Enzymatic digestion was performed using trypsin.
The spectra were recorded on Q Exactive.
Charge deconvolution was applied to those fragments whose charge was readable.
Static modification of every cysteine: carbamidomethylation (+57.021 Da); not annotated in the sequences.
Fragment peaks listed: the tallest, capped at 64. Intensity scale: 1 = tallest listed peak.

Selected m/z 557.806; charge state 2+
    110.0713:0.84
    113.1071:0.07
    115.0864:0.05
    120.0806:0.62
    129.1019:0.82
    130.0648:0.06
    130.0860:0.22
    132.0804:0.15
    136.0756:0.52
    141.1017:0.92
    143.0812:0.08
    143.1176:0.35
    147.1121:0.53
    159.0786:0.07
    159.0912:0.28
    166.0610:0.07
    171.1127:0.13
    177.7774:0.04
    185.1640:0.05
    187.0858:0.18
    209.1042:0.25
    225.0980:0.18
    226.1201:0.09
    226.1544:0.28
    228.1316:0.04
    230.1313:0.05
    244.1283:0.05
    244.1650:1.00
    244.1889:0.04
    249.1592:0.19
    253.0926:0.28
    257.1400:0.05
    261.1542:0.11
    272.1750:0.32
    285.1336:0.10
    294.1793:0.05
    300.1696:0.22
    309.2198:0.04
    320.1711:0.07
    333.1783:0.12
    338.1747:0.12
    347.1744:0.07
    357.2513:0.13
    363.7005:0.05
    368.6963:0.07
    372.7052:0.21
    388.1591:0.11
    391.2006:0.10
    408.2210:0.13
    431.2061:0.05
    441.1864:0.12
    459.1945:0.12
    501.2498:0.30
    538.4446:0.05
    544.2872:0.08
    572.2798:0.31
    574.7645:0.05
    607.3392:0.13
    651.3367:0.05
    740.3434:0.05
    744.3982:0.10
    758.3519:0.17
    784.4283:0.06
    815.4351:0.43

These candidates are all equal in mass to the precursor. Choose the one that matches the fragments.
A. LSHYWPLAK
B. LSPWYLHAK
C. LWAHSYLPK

Candidate C. The matched b and y ions number 2 for A, 1 for B and 10 for C.

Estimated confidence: very high, 99%
Peak assignments: imm(H) 110.07, y1-H2O 129.10, y1-NH3 130.09, imm(Y) 136.08, y1 147.11, imm(W) 159.09, AH internal 209.10, HS internal 225.10, y2-H2O 226.15, y2 244.17, a2 272.18, b2 300.17, y3 357.25, y6-H2O²⁺ 363.70, y6²⁺ 372.71, HSY internal 388.16, y7²⁺ 408.22, AHSY internal 459.19, y5 607.34, b6-H2O 740.34, y6 744.40, b6 758.35, y7 815.44